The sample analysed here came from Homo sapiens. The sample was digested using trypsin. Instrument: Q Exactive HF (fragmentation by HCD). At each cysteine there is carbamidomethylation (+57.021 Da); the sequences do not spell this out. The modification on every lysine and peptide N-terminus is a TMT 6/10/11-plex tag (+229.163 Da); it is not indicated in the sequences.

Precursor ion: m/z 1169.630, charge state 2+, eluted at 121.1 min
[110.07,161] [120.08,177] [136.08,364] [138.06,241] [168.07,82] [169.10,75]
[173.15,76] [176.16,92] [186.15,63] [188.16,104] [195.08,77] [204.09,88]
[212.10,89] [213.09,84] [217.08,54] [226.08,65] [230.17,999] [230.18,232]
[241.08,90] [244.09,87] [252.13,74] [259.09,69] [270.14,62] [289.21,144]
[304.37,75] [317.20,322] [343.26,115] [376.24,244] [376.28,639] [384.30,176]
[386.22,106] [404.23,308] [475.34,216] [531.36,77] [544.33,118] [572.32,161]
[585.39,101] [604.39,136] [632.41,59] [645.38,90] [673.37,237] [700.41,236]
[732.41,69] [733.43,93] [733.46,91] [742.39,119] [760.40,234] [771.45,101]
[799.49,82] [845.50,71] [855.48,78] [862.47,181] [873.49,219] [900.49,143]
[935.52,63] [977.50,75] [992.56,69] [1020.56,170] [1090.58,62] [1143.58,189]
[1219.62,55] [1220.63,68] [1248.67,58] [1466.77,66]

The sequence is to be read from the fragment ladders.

The precursor ion at m/z 1169.630 carries charge 2+, so its neutral mass is 2337.245 Da.

We read the y series from the C-terminus, starting from water plus a proton (19.018):
y1 376.28: +357.26 = K(+229.16)
y2 475.34: +99.06 = V
y3 604.39: +129.05 = E
y4 733.43: +129.04 = E
y5 862.47: +129.04 = E
y6 977.50: +115.03 = D
y7 1090.58: +113.08 = L/I
y8 1219.62: +129.04 = E
Between the last y ion and the whole peptide (MH+): 1118.63 = an open gap

From the N-terminus, the b series, with one proton (1.007) as its origin:
b1 317.20: +316.19 = S with the terminal +229.16
b2 404.23: +87.03 = S
b4 572.32: +168.09 = possibly A + P (order not shown)
b5 673.37: +101.05 = T
b6 760.40: +87.03 = S
b7 873.49: +113.09 = L/I
b8 1020.56: +147.07 = F
b10 1248.67: +228.11 = possibly D + L/I, or E + V, or M + P (order not shown)

From b 1020.56, y 1219.62 and the neutral mass: 99.08 = V

Combined: SS[168.09 Da]TSLFVELDEEEVK. These steps give only the mass of each gap. L stands for leucine or isoleucine, which have the same mass.

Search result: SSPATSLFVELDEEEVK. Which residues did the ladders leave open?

168.09 Da is PA, whose residues add up to 168.090.
Its calculated mass is 2337.236 Da, and the precursor gives 2337.245.

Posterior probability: 0.99
Peak identities: 376.28: y1; 475.34: y2; 604.39: y3; 733.43: y4; 862.47: y5; 977.50: y6; 1090.58: y7; 1219.62: y8; 317.20: b1; 404.23: b2; 572.32: b4; 673.37: b5; 760.40: b6; 873.49: b7; 1020.56: b8; 1248.67: b10; 386.22: b2-18; 742.39: b6-18; 855.48: b7-18; 289.21: a1; 376.24: a2; 544.33: a4; 645.38: a5; 732.41: a6; 845.50: a7; 992.56: a8; 169.10: internal-PA; 241.08: internal-EE-18; 252.13: internal-PAT-18; 259.09: internal-EE; 270.14: internal-PAT; 120.08: immonium F; 230.17: cleaved tag; 1220.63: y8 iso1